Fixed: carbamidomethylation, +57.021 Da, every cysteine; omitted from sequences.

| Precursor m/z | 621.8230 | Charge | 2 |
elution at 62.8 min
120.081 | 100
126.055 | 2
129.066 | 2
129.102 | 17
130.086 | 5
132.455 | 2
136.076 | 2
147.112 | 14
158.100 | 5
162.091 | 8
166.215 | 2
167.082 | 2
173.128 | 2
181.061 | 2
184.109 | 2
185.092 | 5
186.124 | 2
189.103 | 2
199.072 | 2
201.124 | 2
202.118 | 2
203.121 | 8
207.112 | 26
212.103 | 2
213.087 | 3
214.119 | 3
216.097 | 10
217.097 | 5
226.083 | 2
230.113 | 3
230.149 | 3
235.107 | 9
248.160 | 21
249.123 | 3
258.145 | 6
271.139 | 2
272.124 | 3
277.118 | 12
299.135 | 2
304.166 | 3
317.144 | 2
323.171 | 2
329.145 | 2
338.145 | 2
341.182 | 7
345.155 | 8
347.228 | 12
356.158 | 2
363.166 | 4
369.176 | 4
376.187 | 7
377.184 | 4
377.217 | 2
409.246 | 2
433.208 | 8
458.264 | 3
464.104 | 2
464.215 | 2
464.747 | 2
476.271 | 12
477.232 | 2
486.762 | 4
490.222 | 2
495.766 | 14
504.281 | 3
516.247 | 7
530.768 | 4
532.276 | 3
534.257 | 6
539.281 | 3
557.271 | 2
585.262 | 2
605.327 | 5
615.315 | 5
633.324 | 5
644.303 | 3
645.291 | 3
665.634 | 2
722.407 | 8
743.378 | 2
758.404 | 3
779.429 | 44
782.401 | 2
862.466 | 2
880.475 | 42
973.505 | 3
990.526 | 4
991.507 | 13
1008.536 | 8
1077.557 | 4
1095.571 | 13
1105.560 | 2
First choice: FSQTGVFEVTK [secure]
Molecular formula: C57H87N13O18; Monoisotopic mass: 1241.6292 Da; Error: +1.8 ppm; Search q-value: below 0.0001
Ion assignments: imm. F 120.081, y1-H2O 129.102, y1-NH3 130.086, y1 147.112, internal-VT-CO 173.128, internal-VT 201.124, internal-QT-CO 202.118, a2 207.112, internal-QT-H2O 212.103, internal-SQ 216.097, b2-H2O 217.097, internal-QT 230.113, y2-H2O 230.149, b2 235.107, y2 248.160, internal-FE-CO 249.123, internal-TGV 258.145, internal-FE 277.118, internal-SQT-H2O 299.135, internal-GVF 304.166, internal-SQT 317.144, b3-H2O 345.155, y3 347.228, b3 363.166, internal-VFE 376.187, internal-GVFE 433.208, y4-H2O 458.264, b4 464.215, y4 476.271, internal-FEVT 477.232, y9-H2O++ 495.766, y10-H2O++ 539.281, y5-H2O 605.327, y6 722.407, y7 779.429, y8-H2O 862.466, y8 880.475, y9-H2O 990.526, y9-NH3 991.507, y9 1008.536, y10-H2O 1077.557, y10 1095.571

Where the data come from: The sample was prepared from Trichoplusia ni. The sample: strain: High Five cells; material: purified recombinant human UBR4/KCMF1/CALM1 complex with copurified insect proteins; extract: HisTrap affinity and size-exclusion purification. Proteins were proteolysed with trypsin. Which instrument and fragmentation? Orbitrap Exploris 480 and HCD.